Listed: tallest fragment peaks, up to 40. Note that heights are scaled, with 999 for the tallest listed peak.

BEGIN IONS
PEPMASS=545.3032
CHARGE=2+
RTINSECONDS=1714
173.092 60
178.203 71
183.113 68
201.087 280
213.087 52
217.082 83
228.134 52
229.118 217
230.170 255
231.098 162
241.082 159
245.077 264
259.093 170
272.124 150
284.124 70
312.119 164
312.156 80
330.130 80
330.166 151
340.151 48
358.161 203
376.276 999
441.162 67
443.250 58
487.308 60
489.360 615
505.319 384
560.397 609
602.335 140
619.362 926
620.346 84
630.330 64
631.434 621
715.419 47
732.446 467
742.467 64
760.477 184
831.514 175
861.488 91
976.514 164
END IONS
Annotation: 376.276 -> y1, 489.360 -> y2, 560.397 -> y3, 631.434 -> y4, 760.477 -> y5, 831.514 -> y6, 259.093 -> b2, 330.130 -> b3, 742.467 -> y5-H2O, 241.082 -> b2-H2O, 312.119 -> b3-H2O, 441.162 -> b4-H2O, 231.098 -> a2, 173.092 -> internal-EA-CO, 201.087 -> internal-EA, 272.124 -> internal-AEA, 230.170 -> cleaved tag
Top candidate: EEAEAALK[TMT6plex] - 99%
Explained intensity: 56% | Backbone bonds with an ion: 6 of 7 | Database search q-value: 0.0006 | Measured neutral mass: 1088.592 Da | Order not shown by the fragments: none

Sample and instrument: This one is from Mus musculus. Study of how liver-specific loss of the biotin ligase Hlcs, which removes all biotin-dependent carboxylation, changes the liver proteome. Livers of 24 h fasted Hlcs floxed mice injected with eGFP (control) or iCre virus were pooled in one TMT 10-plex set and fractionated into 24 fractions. Conditions of this sample: run type: fraction series; material: liver; genotype: Hlcs floxed; time: 24 h fasted; tmt mix: eGFP-injected control and iCre-injected Hlcs liver knockout; fraction: 17. Digest: trypsin. Run on Orbitrap Fusion Lumos, fragmented with HCD.